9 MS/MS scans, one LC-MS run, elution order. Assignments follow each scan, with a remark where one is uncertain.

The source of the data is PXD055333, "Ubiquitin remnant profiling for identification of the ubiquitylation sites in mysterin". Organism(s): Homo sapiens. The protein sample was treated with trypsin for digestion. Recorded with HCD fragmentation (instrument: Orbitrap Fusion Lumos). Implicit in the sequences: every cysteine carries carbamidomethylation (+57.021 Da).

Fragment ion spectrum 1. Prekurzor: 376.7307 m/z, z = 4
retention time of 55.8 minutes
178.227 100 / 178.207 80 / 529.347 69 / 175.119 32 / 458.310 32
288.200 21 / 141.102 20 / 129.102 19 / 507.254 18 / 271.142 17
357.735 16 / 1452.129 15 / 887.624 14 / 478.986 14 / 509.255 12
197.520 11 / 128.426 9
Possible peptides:
#1 KYASGLLK[GG]AGLIR, probability 90%
Labelled peaks:
m/z 175.119: y1
m/z 288.200: y2
m/z 458.310: y4
m/z 529.347: y5
m/z 507.254: b5

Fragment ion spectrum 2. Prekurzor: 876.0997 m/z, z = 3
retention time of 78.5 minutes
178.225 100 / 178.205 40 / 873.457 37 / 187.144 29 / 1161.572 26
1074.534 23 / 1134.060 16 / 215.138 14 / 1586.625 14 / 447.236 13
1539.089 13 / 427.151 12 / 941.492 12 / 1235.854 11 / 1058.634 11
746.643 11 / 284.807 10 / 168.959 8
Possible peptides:
#1 TLFGTNLASQFDGLSSNPSK[GG]SQGR, probability 90%
Labelled peaks:
m/z 447.236: y4
m/z 873.457: y7
m/z 1074.534: y9
m/z 1161.572: y10
m/z 215.138: b2
m/z 1134.060: b21++
m/z 187.144: a2

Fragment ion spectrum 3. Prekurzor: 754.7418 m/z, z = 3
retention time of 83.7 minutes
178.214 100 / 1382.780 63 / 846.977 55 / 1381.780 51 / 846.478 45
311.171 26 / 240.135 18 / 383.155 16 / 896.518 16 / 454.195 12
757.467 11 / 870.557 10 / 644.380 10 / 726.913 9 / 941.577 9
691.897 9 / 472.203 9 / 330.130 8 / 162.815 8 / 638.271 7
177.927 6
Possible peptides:
#1 EEAAAVPAAAPDDLALLK[GG]NLR, probability 90%
Labelled peaks:
m/z 644.380: y4
m/z 757.467: y5
m/z 870.557: y6
m/z 1381.780: y11
m/z 726.913: y12++
m/z 846.478: y15++
m/z 330.130: b3
m/z 472.203: b5
m/z 383.155: b4-H2O
m/z 454.195: b5-H2O
m/z 240.135: int(PAA)
m/z 311.171: int(PAAA)
m/z 846.977: y15++ isotope
m/z 1382.780: y11 isotope

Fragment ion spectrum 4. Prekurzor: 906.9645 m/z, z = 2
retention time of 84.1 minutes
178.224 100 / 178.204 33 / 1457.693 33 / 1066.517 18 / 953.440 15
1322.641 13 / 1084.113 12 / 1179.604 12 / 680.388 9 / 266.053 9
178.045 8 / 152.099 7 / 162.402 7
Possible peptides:
#1 IK[GG]DYLLMEEEFIR, probability 90%
Labelled peaks:
m/z 953.440: y7
m/z 1066.517: y8
m/z 1179.604: y9
m/z 1457.693: y11

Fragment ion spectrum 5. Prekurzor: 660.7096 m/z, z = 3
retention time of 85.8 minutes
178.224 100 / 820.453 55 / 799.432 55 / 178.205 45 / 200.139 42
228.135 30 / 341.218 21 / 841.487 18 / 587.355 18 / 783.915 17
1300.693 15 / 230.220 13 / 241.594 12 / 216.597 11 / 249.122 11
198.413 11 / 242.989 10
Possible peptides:
#1 NLIPK[GG]LTSSLPDVEALR, probability 90%
Labelled peaks:
m/z 587.355: y5
m/z 799.432: y7
m/z 1300.693: y12
m/z 820.453: y14++
m/z 228.135: b2
m/z 341.218: b3
m/z 200.139: a2

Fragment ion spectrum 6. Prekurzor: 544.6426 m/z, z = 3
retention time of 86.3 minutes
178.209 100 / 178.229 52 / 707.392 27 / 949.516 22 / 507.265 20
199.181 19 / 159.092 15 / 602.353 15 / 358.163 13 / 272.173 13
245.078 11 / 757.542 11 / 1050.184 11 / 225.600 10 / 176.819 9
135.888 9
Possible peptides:
#1 ILDELVK[GG]SLNFAR, probability 90%
Labelled peaks:
m/z 507.265: y4
m/z 707.392: y6
m/z 949.516: y7
m/z 199.181: a2
m/z 358.163: int(LDE)

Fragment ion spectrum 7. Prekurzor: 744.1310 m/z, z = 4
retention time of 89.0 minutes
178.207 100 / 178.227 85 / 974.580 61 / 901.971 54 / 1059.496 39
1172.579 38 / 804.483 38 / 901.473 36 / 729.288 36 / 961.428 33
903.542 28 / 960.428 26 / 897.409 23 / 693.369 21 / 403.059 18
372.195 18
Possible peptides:
#1 K[GG]GEQMNSAVLPEMENQVAVSSLSAVIK, probability 60%
Labelled peaks:
m/z 804.483: y8
m/z 903.542: y9
m/z 974.580: y10
m/z 901.473: y17++
m/z 960.428: b8
m/z 1059.496: b9
m/z 1172.579: b10
m/z 729.288: int(PEMENQ)
m/z 901.971: y17++ isotope

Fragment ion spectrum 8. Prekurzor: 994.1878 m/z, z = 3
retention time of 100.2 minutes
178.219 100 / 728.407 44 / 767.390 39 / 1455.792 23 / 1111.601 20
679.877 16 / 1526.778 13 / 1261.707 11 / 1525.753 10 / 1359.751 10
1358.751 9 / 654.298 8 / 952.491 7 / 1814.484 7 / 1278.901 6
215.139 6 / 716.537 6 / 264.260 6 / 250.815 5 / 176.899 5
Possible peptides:
#1 TLSFYFPPCGK[GG]IPPPVIMVQNVSFK, probability 90%
Labelled peaks:
m/z 952.491: y8
m/z 1261.707: y11
m/z 1358.751: y12
m/z 679.877: y12++
m/z 1455.792: y13
m/z 728.407: y13++
m/z 1111.601: y19++
m/z 215.139: b2
m/z 1525.753: b12
m/z 767.390: int(PPCGK[GG]I)
m/z 1359.751: y12 isotope

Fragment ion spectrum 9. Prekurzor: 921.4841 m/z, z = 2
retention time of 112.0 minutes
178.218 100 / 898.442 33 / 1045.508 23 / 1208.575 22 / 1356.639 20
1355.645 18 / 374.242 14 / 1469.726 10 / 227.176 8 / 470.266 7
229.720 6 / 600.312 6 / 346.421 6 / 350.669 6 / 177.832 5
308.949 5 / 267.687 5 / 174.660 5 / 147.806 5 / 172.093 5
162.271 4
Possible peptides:
#1 ILFLFYFPAAYYASR, probability 90%
Labelled peaks:
m/z 898.442: y8
m/z 1045.508: y9
m/z 1208.575: y10
m/z 1355.645: y11
m/z 227.176: b2
m/z 374.242: b3
m/z 1356.639: y11 isotope